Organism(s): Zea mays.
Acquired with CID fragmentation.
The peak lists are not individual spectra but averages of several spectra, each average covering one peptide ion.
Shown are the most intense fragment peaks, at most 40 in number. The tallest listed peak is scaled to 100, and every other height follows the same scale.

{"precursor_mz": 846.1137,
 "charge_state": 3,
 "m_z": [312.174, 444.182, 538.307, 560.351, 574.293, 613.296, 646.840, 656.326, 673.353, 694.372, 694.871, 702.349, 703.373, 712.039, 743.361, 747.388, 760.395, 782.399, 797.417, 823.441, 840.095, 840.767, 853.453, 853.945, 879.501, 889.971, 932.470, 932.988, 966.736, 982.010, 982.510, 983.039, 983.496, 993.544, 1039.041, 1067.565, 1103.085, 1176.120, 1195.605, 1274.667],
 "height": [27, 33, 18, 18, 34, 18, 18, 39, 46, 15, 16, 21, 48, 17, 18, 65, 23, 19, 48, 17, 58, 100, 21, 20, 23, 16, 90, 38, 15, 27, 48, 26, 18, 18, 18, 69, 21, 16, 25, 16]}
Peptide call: QGFAGLVSAVNSLSSAIHALVSDHR
Probability: 90%
Modifications: none; Elemental formula: C110H178N34O35; Theoretical neutral mass: 2535.3194 Da; Order not fixed by the main ion series: Q1-G2, F3-L6, V10-S12, S14-H18, A19-L20, V21-D23, H24-R25
Annotated peaks:
y18 2+: 932.470
precursor-H2O 3+: 840.095
y7: 797.417
y19 2+ isotope: 982.510
y13 2+: 703.373
b7: 673.353
b7-NH3: 656.326
y18 2+ isotope: 932.988
b6: 574.293
b5-NH3: 444.182
y19 2+: 982.010
y2: 312.174
y24-H2O 2+: 1195.605
b8: 760.395
y16 2+: 853.453
y16 2+ isotope: 853.945
y12 2+: 646.840
y5: 613.296
b8-NH3: 743.361
y13-NH3 2+: 694.871
y12-H2O: 1274.667
y23 2+: 1176.120
y13-H2O 2+: 694.372